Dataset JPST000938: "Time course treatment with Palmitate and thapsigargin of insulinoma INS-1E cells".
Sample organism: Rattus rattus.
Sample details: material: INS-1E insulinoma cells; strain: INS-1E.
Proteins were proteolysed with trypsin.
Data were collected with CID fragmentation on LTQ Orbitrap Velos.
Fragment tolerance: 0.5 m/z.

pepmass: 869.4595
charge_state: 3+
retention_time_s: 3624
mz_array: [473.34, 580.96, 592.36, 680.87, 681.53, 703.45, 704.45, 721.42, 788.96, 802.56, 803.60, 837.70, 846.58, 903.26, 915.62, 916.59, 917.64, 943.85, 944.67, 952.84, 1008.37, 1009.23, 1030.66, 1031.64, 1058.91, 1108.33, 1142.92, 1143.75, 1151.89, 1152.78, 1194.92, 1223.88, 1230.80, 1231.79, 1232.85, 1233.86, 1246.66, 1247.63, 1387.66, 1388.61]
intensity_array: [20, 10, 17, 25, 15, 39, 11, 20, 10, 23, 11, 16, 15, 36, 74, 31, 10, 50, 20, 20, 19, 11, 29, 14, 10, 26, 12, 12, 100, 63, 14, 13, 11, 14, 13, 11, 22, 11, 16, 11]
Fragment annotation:
| m/z | ion |
|---|---|
| 473.34 | y4 |
| 703.45 | y6 +TE |
| 802.56 | y7 +V |
| 915.62 | y8 +L |
| 1030.66 | y9 +D |
| 1246.66 | y11 +SE |
| 943.85 | y17++ |
| 1008.37 | y18++ +E |
| 1108.33 | y20++ +AE |
| 592.36 | b3 +[+304.2054]-SAE |
| 721.42 | b4 +E |
| 1231.79 | b9 |
| 680.87 | b10++ +E |
| 788.96 | b12++ +SE |
| 846.58 | b13++ +D |
| 903.26 | b14++ +L |
| 952.84 | b15++ +V |
| 704.45 | y6 13C |
| 803.60 | y7 13C |
| 916.59 | y8 13C |
| 1031.64 | y9 13C |
| 1232.85 | b9 13C |
| 1247.63 | y11 13C |
Likeliest peptide: [+304.2054]-SAEEGRLLAESEDLVTELQGR (prob. 0.99)
Modified residues: an iTRAQ 8-plex tag on the N-terminus | Molecular formula: C102[13C]7H184N31[15N]O41 | Share of listed intensity explained: 61% | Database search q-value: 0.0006 | Residues the ladder does not order: A2-E3, G5-A9, S11-E12, T16-E17, L18-R21